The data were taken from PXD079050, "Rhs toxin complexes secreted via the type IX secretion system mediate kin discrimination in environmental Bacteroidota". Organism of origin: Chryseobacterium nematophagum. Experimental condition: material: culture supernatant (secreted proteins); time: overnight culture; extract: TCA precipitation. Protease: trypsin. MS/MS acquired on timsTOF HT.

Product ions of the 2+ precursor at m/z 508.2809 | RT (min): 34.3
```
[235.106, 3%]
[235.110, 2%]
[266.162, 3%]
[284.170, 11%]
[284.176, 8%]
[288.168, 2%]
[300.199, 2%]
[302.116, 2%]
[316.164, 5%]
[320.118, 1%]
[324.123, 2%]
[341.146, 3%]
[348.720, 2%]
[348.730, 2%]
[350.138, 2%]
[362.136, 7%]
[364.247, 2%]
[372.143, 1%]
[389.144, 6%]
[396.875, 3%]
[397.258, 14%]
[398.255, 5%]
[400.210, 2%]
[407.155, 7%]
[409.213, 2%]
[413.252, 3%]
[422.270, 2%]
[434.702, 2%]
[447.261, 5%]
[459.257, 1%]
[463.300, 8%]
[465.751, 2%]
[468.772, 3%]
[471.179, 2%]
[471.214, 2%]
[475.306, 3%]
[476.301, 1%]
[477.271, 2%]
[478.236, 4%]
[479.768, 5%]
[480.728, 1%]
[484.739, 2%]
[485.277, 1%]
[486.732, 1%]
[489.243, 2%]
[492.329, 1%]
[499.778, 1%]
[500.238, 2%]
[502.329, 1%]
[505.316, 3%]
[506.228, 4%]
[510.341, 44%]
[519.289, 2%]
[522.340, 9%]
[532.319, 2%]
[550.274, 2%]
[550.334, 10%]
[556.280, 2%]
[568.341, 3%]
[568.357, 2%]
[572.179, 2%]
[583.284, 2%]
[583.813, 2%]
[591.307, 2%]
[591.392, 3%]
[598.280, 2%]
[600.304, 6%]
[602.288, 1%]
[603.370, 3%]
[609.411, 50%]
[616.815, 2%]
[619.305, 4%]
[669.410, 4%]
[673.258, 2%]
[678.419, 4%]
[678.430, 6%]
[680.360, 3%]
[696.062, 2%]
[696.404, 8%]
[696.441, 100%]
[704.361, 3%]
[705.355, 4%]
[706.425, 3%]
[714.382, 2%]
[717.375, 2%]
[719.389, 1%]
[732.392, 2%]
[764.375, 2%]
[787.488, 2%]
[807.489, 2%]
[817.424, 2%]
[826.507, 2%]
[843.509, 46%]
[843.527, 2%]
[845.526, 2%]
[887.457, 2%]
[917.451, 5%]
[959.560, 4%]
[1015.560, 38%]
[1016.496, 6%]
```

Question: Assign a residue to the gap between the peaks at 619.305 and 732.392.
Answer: The separation is 113.087, consistent with leucine or isoleucine (L/I) at residue mass 113.084.

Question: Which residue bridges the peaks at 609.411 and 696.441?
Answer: Between the peaks lies a gap of 87.030, matching serine (S), for which the residue mass is 87.032.

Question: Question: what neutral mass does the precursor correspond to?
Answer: 1014.547 Da, the result of (m/z minus 1.00728) times 2.

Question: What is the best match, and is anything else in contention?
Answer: {"GDFSVLLHK": "99%"}

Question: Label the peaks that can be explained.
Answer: 696.441 = y6, 609.411 = y5, 843.509 = y7, 510.341 = y4, 1015.560 = p, 397.258 = y3, 284.170 = y2, 463.300 = int. VLLH, 407.155 = b4, 389.144 = b4-H2O, 678.430 = y6-H2O, 479.768 = y8^2, 447.261 = int. FSVL, 619.305 = b6, 506.228 = b5, 413.252 = y7-H2O^2, 266.162 = y2-H2O, 235.106 = int. FS, 302.116 = b3-H2O, 714.382 = b7-H2O, 348.720 = y6^2, 732.392 = b7, 492.329 = y4-H2O, 499.778 = p-NH3^2, 320.118 = b3

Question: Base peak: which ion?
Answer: The signal at m/z 696.441 is annotated y6: the last 6 residues (SVLLHK), charge 1+.